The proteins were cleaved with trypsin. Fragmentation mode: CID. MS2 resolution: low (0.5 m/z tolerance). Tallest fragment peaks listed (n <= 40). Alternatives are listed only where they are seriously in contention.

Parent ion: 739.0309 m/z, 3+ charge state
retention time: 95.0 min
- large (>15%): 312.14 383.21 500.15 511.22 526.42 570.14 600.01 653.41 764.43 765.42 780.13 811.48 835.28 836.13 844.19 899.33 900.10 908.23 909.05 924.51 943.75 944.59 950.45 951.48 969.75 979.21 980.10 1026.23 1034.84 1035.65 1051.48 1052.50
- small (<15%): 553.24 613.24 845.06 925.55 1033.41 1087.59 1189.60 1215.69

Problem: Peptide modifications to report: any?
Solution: No reportable modification.

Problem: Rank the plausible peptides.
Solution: EEAAQQVAHSLTGEGHFYIK - almost certain, 99%

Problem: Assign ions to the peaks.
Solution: 312.14 [b3-H2O], 511.22 [b5-H2O], 526.42 [b10 2+ or y9 2+], 553.24 [y4-NH3], 570.14 [y4], 764.43 [y6], 780.13 [y14 2+], 844.19 [y15 2+], 908.23 [y16 2+], 943.75 [y17 2+], 950.45 [y8], 951.48 [y8 isotope], 979.21 [y18 2+], 1026.23 [b19-H2O 2+], 1033.41 [y9-H2O or b10-H2O], 1034.84 [b19 2+ or y19-H2O 2+], 1051.48 [y9 or b10]

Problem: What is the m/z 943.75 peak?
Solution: m/z 943.75 corresponds to y17 2+, i.e. the last 17 residues (AQQVAHSLTGEGHFYIK), charge 2+.